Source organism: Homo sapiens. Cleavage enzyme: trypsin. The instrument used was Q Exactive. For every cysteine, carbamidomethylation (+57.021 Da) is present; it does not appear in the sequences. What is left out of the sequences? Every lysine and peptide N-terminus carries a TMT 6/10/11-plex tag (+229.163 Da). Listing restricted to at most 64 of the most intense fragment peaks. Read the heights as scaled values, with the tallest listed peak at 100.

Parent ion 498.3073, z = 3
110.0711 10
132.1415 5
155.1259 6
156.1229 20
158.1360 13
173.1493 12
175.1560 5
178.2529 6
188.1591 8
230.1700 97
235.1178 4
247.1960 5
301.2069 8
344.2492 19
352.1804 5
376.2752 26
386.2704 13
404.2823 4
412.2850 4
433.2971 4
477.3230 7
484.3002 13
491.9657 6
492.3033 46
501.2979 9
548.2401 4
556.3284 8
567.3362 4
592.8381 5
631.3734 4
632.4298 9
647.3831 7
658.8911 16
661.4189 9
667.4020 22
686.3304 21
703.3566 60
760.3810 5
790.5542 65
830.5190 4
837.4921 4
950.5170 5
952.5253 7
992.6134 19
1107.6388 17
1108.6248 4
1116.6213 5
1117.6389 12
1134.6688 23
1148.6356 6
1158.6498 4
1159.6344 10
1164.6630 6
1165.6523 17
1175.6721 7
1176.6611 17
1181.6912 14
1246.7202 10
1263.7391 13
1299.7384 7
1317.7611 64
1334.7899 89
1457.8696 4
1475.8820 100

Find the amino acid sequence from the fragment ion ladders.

A precursor at m/z 498.3073 with charge 3+ means a neutral mass of 1491.900 Da.

Reading the y ions from the C-terminus, with water plus a proton (19.018) as the start:
y1 376.2752: +357.2574 = K(+229.16)
y3 790.5542: +414.2790 = maybe G + K(+229.16); order not shown
y5 992.6134: +202.0592 = maybe A + M, or D + S; order not shown
y6 1107.6388: +115.0254 = D
Step from the final y ion to the whole peptide (MH+): 385.27 = R with the terminal +229.16

b series, N-terminal residue first, counted from a proton (1.007):
b1 386.2704: +385.2631 = R with the terminal +229.16
b2 501.2979: +115.0275 = D
b4 703.3566: +202.0587 = maybe A + M, or D + S; order not shown
b5 760.3810: +57.0244 = G
b6 1117.6389: +357.2579 = K(+229.16)
Spacing between the final b ion and MH+ minus water: 357.26 = K(+229.16)

Combined: RD[gap 202.0587]GKK. These steps give only the mass of each gap.

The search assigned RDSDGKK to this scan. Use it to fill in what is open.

The gap of 202.0587 is SD, calculated 202.059.
Total: 1491.898 Da calculated, 1491.900 Da from the precursor.

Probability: 0.95
Interpreted peaks: tag ion at 230.1700, b4^2 at 352.1804, y1 at 376.2752, b1 at 386.2704, p-H2O^3 at 492.3033, b2 at 501.2979, b4-NH3 at 686.3304, b4 at 703.3566, b5 at 760.3810, y3 at 790.5542, y5 at 992.6134, y6 at 1107.6388, b6 at 1117.6389